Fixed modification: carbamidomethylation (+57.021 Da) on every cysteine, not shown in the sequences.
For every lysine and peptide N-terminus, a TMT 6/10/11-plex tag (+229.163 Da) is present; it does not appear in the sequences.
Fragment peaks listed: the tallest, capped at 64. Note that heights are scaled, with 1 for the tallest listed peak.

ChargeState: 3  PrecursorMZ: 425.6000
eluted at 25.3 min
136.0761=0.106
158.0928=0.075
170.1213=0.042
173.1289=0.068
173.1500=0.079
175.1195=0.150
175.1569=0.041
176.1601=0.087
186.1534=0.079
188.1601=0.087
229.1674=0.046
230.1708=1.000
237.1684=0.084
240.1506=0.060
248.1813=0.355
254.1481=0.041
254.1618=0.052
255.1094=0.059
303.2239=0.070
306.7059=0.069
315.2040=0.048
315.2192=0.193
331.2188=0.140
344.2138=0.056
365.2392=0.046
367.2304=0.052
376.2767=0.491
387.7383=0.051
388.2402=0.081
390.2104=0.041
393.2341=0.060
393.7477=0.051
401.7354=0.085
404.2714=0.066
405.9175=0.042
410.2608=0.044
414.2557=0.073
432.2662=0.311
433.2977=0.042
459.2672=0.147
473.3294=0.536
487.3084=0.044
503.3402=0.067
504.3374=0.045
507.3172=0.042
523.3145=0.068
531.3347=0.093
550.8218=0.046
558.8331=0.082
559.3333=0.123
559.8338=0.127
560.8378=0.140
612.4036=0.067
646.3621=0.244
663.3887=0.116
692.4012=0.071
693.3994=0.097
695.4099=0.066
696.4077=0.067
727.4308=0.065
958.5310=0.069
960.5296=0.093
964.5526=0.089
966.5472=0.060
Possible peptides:
1) TTVDRPK: 0.99
Modified residues: only the fixed ones
Elemental formula: C50[13C]8H101N13[15N]2O16
Precursor mass error: +1.7 ppm
Protein: Sorbin and SH3 domain-containing protein 2 (Sorbs2, Q3UTJ2)
Measured neutral mass: 1273.778 Da
Order taken from the database: none
Peak assignments:
- 376.2767: y(1)
- 473.3294: y(2)
- 237.1684: y(2)^2
- 315.2192: y(3)^2
- 331.2188: b(1)
- 432.2662: b(2)
- 531.3347: b(3)
- 646.3621: b(4)
- 401.7354: b(5)^2
- 612.4036: y(3)-NH3
- 306.7059: y(3)-NH3^2
- 727.4308: y(4)-NH3
- 414.2557: b(2)-H2O
- 303.2239: a(1)
- 404.2714: a(2)
- 503.3402: a(3)
- 230.1708: intact tag

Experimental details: This sample is of Mus musculus origin. Conditions of this sample: material: spinal cord, Triton X-100 insoluble fraction; extract: 0.5% Triton X-100 insoluble fraction. Digestion was done with trypsin. Recorded on Orbitrap Fusion Lumos.